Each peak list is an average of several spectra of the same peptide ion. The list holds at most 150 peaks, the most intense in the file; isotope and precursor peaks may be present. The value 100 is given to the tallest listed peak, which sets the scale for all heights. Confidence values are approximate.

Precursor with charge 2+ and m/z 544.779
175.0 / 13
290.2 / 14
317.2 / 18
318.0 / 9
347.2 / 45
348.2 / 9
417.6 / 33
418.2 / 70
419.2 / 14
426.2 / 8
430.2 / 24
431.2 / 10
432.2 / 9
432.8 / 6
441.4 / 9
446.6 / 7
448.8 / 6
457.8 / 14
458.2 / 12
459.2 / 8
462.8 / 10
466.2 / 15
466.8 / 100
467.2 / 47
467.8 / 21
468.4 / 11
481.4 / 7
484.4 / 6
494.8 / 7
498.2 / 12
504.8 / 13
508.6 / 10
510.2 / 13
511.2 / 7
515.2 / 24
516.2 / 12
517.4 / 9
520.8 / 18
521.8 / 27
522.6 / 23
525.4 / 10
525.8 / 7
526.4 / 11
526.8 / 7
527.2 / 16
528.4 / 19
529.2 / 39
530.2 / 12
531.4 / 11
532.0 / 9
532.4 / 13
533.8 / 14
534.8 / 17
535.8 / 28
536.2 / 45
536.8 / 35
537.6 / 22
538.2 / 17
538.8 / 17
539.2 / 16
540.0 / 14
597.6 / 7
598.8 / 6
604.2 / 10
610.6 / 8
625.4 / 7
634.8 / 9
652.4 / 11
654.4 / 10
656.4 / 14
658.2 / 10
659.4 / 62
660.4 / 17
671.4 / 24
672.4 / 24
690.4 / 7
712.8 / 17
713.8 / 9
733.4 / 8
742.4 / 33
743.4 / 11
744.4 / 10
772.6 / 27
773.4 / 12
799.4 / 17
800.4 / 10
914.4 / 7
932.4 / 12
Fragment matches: {"290.2": "y2 +DR", "347.2": "y3 +G", "418.2": "y4 +A", "659.4": "y6 +LQ", "772.6": "y7 +L", "932.4": "y8 +C[+57.0215]", "466.8": "y8++", "317.2": "b3 +GVC[+57.0215]", "430.2": "b4 +L", "671.4": "b6 +LQ", "742.4": "b7 +A", "799.4": "b8 +G", "654.4": "b6-NH3", "536.2": "precursor-H2O++", "419.2": "y4 13C", "660.4": "y6 13C", "743.4": "b7 13C", "773.4": "y7 13C", "800.4": "b8 13C"}
Candidate: GVC[+57.0215]LLQAGDR, probability 0.99
Elemental formula: C44H77N15O15S | Share of listed intensity explained: 37% | Bond coverage: 6 of 9 | Residues the ladder does not order: G1-V2, L5-Q6, D9-R10

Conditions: Organism(s): Danio rerio. Fragmented by CID. Fragment tolerance: 0.5 m/z.